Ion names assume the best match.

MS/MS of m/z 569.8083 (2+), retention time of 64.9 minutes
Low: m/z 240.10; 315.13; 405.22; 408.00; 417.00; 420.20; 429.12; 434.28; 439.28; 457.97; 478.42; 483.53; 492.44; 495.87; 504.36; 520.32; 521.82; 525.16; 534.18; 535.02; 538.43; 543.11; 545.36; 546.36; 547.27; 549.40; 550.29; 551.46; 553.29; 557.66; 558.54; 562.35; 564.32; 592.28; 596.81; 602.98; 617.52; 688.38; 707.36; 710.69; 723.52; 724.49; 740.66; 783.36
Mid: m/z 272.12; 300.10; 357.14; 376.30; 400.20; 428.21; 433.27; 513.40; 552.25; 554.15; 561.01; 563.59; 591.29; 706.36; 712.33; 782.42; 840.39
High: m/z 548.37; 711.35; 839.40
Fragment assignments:
376.30: y1 +K(+229.16)
433.27: y2 +G
548.37: y3 +D
711.35: y4 +Y
782.42: y5 +A
839.40: y6 +G
513.40: y7^2 +W
300.10: b2 +IW
357.14: b3 +G
428.21: b4 +A
591.29: b5 +Y
706.36: b6 +D
688.38: b6-H2O
272.12: a2
400.20: a4
561.01: precursor-H2O^2
429.12: b4 isotope
434.28: y2 isotope
549.40: y3 isotope
592.28: b5 isotope
707.36: b6 isotope
712.33: y4 isotope
783.36: y5 isotope
840.39: y6 isotope
Proposed peptide: IWGAYDGK(+229.16), firm, 99%
Mods: a TMT 6/10/11-plex tag on K8; Theoretical neutral mass: 1137.6021 Da; Precursor error: -0.1 ppm; Explained intensity: 71%

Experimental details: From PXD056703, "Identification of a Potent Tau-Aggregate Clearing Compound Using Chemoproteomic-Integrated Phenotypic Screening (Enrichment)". The specimen is from Homo sapiens. Experimental condition: strain: SH-SY5Y; material: cell lysate; extract: streptavidin enrichment of probe-labelled proteins. Proteolysis: trypsin. Instrument: Orbitrap Fusion Lumos (fragmentation by CID). MS2 resolution: low (0.5 m/z tolerance).